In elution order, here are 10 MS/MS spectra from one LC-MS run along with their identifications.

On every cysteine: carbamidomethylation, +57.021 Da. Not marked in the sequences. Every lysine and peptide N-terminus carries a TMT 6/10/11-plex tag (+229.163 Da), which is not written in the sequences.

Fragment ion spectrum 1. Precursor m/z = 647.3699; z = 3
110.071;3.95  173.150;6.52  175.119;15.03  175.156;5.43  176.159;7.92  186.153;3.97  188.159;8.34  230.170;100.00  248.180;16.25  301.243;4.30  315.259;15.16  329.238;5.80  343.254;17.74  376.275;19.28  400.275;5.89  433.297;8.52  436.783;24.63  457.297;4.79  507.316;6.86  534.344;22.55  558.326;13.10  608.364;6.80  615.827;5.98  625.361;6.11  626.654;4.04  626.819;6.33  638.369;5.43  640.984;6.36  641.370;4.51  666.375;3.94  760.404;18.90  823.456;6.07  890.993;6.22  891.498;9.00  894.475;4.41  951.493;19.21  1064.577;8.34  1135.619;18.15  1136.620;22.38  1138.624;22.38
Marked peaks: 230.170 -> cleaved tag, 301.243 -> a1, 329.238 -> b1, 376.275 -> y1, 436.783 -> b4^2, 507.316 -> y2, 558.326 -> b6^2, 608.364 -> y3, 823.456 -> y5
Assignment: VKADQDSQTMK as its M+2 isotope (99%)

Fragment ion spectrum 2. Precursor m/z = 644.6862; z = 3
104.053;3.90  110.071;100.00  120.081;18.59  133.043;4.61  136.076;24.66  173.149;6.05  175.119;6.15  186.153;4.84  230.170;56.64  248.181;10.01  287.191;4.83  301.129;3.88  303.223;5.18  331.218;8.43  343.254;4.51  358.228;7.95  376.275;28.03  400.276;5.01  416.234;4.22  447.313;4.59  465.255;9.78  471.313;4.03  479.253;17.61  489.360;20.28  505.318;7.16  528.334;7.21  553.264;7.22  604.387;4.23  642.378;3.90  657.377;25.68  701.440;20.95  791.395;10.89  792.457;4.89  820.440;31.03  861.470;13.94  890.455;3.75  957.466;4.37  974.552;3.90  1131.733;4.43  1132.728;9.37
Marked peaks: 110.071 -> immonium H, 133.043 -> immonium C(cam), 136.076 -> immonium Y, 230.170 -> cleaved tag, 287.191 -> b1, 301.129 -> int(YH), 376.275 -> y1, 400.276 -> b2, 479.253 -> b6^2, 489.360 -> y2, 528.334 -> b3, 604.387 -> y3, 657.377 -> b4, 701.440 -> y4, 820.440 -> b5, 861.470 -> y5, 974.552 -> y6
Assignment: GLQEYHICPDLK as its M+1 isotope (99%)

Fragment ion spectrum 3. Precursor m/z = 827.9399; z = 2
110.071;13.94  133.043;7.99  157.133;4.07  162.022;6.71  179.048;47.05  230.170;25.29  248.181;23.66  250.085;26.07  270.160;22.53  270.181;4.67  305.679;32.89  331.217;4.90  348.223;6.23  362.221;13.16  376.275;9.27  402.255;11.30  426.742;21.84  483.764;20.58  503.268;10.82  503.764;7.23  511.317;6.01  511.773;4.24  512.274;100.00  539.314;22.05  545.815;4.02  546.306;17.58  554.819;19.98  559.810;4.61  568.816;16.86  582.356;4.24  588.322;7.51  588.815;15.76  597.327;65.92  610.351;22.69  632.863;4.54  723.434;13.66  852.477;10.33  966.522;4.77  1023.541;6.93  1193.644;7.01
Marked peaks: 110.071 -> immonium H, 133.043 -> immonium C(cam), 179.048 -> y1, 230.170 -> cleaved tag, 250.085 -> y2, 270.181 -> int(LGV), 331.217 -> b1, 402.255 -> b2, 483.764 -> b7^2, 503.268 -> b8-H2O^2, 503.764 -> b8-NH3^2, 511.317 -> a3, 512.274 -> b8^2, 539.314 -> b3, 559.810 -> b9-H2O^2, 568.816 -> b9^2, 582.356 -> a4, 588.322 -> b10-H2O^2, 588.815 -> b10-NH3^2, 597.327 -> b10^2, 610.351 -> b4, 723.434 -> b5, 852.477 -> b6, 966.522 -> b7, 1023.541 -> b8, 1193.644 -> b10
Assignment: TAHALENGLGVIAC (99%)

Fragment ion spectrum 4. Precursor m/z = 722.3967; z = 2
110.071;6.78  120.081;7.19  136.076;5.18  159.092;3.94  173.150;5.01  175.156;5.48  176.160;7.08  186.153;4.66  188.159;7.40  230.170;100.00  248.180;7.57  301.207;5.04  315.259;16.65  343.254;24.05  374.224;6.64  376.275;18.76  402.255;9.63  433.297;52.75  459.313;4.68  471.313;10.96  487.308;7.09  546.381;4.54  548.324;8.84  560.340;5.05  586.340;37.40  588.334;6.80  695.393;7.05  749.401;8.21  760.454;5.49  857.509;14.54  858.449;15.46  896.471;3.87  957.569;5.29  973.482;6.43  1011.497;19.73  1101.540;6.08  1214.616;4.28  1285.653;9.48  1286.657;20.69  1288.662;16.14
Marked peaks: 120.081 -> immonium F, 136.076 -> immonium Y, 230.170 -> cleaved tag, 315.259 -> a1, 343.254 -> b1, 376.275 -> y1, 433.297 -> y2, 471.313 -> b2, 548.324 -> y3, 586.340 -> b3, 695.393 -> y4, 749.401 -> b4, 858.449 -> y5, 896.471 -> b5, 973.482 -> y6, 1011.497 -> b6, 1101.540 -> y7
Assignment: LQDYFDGK (99%)

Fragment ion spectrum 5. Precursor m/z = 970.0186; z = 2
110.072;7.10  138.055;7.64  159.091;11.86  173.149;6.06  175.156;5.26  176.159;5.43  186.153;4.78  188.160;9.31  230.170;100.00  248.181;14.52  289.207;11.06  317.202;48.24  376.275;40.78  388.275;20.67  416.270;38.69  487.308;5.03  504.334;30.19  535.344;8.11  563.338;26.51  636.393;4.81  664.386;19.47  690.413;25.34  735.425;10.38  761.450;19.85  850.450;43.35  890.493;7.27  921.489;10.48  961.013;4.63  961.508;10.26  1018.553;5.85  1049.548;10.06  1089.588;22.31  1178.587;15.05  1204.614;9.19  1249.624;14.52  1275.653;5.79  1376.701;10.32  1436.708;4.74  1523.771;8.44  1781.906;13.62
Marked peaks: 159.091 -> immonium W, 230.170 -> cleaved tag, 289.207 -> a1, 317.202 -> b1, 376.275 -> y1, 388.275 -> a2, 416.270 -> b2, 487.308 -> y2-NH3, 504.334 -> y2, 535.344 -> a3, 563.338 -> b3, 636.393 -> a4, 664.386 -> b4, 690.413 -> y3, 735.425 -> b5, 761.450 -> y4, 850.450 -> b6, 890.493 -> y5, 921.489 -> b7, 961.013 -> prec-H2O^2, 961.508 -> prec-NH3^2, 1018.553 -> y6, 1049.548 -> b8, 1089.588 -> y7, 1178.587 -> b9, 1204.614 -> y8, 1249.624 -> b10, 1275.653 -> y9, 1376.701 -> y10, 1523.771 -> y11
Assignment: SVFTADAQEAWQK (99%)

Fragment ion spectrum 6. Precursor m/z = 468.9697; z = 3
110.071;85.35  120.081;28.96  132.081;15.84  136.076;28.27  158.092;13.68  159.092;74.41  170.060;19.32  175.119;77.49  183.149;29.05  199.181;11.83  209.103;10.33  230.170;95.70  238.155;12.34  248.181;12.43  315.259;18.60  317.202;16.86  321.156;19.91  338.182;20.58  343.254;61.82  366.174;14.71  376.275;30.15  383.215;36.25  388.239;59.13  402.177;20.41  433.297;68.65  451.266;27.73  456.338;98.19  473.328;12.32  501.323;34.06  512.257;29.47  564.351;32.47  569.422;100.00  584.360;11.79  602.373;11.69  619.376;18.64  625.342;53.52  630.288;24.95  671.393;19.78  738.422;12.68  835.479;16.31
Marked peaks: 110.071 -> immonium H, 158.092 -> y1-NH3, 175.119 -> y1, 209.103 -> int(AH), 230.170 -> cleaved tag, 315.259 -> a1, 343.254 -> b1, 383.215 -> y3, 456.338 -> b2, 512.257 -> y4, 569.422 -> b3, 625.342 -> y5, 738.422 -> y6, 835.479 -> y7
Assignment: IIIPILEAHR as its M+1 isotope (99%)

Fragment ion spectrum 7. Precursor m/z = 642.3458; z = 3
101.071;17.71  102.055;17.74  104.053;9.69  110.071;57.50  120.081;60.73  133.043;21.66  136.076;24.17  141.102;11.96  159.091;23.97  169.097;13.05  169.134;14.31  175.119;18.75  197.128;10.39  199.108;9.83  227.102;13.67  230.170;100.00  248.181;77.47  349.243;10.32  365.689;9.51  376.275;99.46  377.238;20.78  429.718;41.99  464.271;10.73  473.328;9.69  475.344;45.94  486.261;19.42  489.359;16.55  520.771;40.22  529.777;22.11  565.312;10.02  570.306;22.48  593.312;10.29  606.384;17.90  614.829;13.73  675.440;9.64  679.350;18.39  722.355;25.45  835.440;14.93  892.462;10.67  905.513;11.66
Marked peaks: 101.071 -> immonium Q, 102.055 -> immonium E, 120.081 -> immonium F, 136.076 -> immonium Y, 175.119 -> y1, 230.170 -> cleaved tag, 464.271 -> b2, 565.312 -> y4, 593.312 -> b3, 722.355 -> b4, 835.440 -> b5, 892.462 -> y7
Assignment: SFEELPVQAQNYIR as its M+2 isotope (85%)

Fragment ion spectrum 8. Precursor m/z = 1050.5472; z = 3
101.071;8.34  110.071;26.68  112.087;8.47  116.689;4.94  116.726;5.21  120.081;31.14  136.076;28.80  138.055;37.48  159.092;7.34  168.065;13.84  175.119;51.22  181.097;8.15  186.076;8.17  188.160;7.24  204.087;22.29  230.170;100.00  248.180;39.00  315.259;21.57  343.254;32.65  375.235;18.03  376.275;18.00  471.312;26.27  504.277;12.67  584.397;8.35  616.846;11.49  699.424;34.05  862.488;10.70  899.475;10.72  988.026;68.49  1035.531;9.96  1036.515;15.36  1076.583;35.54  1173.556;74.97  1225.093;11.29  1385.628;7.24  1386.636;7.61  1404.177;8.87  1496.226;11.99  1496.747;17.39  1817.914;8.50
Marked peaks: 101.071 -> immonium Q, 112.087 -> immonium R-NH3, 120.081 -> immonium F, 136.076 -> immonium Y, 175.119 -> y1, 230.170 -> cleaved tag, 315.259 -> a1, 343.254 -> b1, 375.235 -> y3, 471.312 -> b2, 504.277 -> y4, 584.397 -> b3, 699.424 -> b4, 862.488 -> b5, 988.026 -> b15^2, 1036.515 -> y18^2, 1076.583 -> b7, 1173.556 -> y10, 1225.093 -> y21^2, 1385.628 -> y12, 1386.636 -> y12 M+1
Assignment: LQLDYVDVVFANRPDPNTPMEETVR as its M+2 isotope (90%)

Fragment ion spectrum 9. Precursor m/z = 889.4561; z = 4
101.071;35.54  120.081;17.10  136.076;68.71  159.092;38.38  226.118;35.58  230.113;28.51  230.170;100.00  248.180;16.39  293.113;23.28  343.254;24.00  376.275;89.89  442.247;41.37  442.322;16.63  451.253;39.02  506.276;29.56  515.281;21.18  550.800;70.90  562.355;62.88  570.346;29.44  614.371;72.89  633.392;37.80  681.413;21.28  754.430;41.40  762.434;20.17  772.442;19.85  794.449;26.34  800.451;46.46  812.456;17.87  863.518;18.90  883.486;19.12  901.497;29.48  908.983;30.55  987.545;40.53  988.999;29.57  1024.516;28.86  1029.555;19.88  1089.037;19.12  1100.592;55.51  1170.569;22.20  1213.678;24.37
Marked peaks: 101.071 -> immonium Q, 136.076 -> immonium Y, 159.092 -> immonium W, 226.118 -> int(PQ), 230.113 -> int(TQ), 230.170 -> cleaved tag, 293.113 -> int(YE), 343.254 -> b1, 376.275 -> y1, 442.322 -> b2, 562.355 -> y2, 614.371 -> b4, 633.392 -> y3, 762.434 -> y4, 794.449 -> y9^2, 800.451 -> b5, 883.486 -> b6-H2O, 901.497 -> b6, 908.983 -> y12^2, 987.545 -> y6, 988.999 -> y13^2, 1024.516 -> y14^2, 1029.555 -> b7, 1089.037 -> y15^2, 1100.592 -> b8, 1170.569 -> y16^2, 1213.678 -> b9
Assignment: IVGDWTQALYEACGGDKNEPQEAWK as its M+2 isotope (99%)

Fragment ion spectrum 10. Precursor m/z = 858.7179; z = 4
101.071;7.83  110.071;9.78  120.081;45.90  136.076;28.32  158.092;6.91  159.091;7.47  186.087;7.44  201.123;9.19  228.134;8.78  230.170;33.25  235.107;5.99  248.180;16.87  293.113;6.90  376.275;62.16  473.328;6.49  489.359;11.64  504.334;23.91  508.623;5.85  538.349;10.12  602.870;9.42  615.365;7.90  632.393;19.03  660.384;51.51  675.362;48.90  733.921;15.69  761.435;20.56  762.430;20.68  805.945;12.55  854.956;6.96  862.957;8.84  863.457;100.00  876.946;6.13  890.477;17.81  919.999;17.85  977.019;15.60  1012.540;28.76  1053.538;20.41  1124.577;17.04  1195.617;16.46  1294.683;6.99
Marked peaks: 101.071 -> immonium Q, 120.081 -> immonium F, 136.076 -> immonium Y, 158.092 -> int(NA-CO), 186.087 -> int(NA), 228.134 -> int(IN), 230.170 -> cleaved tag, 235.107 -> int(AY), 293.113 -> int(YE), 376.275 -> y1, 504.334 -> y2, 538.349 -> b5^2, 602.870 -> b6^2, 615.365 -> y3-NH3, 632.393 -> y3, 660.384 -> b7^2, 733.921 -> b8^2, 761.435 -> y4, 762.430 -> b9^2, 805.945 -> b10^2, 863.457 -> b11^2, 890.477 -> y5, 919.999 -> b12^2, 977.019 -> b13^2, 1012.540 -> b14^2, 1053.538 -> y6, 1124.577 -> y7, 1195.617 -> y8, 1294.683 -> y9
Assignment: KVEFLEDFGSDINALVAAYEEQQK as its M+1 isotope (99%)

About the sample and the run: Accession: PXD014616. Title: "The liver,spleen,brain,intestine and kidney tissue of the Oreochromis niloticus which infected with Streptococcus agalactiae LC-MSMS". The sample was prepared from Oreochromis niloticus niloticus. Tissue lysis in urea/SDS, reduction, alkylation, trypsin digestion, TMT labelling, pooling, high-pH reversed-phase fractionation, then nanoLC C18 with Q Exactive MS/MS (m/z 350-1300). Recorded for this sample: fraction: 10. The peptides result from digestion with trypsin. Measured on Q Exactive (HCD).